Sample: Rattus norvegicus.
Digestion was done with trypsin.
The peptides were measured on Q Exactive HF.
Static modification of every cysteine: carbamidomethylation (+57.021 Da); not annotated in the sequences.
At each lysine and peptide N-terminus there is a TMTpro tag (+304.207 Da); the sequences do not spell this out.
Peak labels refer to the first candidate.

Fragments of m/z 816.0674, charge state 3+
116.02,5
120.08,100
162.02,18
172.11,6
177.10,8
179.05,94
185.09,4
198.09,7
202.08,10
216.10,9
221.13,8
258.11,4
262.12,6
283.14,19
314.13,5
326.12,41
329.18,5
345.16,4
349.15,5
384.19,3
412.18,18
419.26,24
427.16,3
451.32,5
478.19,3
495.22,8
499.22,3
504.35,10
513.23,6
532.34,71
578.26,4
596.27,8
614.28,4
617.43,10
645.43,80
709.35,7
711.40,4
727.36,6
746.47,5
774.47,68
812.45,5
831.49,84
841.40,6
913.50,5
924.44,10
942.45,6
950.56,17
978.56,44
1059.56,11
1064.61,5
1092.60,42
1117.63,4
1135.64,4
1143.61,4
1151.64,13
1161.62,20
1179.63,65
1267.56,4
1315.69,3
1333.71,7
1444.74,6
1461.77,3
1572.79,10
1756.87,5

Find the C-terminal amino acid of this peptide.
Cysteine (C).

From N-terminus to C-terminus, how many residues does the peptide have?
It has 19 residues.

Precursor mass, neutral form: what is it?
2445.180 Da, calculated as (m/z − 1.00728) × 3.

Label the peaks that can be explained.
y1 +C 179.05
y2 +F 326.12
y3 +T 427.16
y11 1267.56
b1 +N 419.26
b2 +L 532.34
b3 +I 645.43
b4 +E 774.47
b5 +G 831.49
b6 +F 978.56
b7 +N 1092.60
b8 +S 1179.63
b10 +PG 1333.71
b11 +Q 1461.77
b8-H2O 1161.62
b10-H2O 1315.69
b11-NH3 1444.74
b12-H2O 1572.79
a2 504.35
a3 617.43
a4 746.47
a6 950.56
a7 1064.61
a8 1151.64
internal SP 185.09
internal NT-H2O 198.09
internal NS 202.08
internal NT 216.10
internal QE 258.11
internal FN 262.12
internal PGQ 283.14
internal TLN 329.18
internal FNS 349.15
internal PGQE 412.18
internal PGQET 513.23
internal PGQETT 614.28
immonium F 120.08

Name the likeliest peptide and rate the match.
- NLIEGFNSPGQETTLNTFC (99%)

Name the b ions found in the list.
b1, b2, b3, b4, b5, b6, b7, b8, b10 and b11.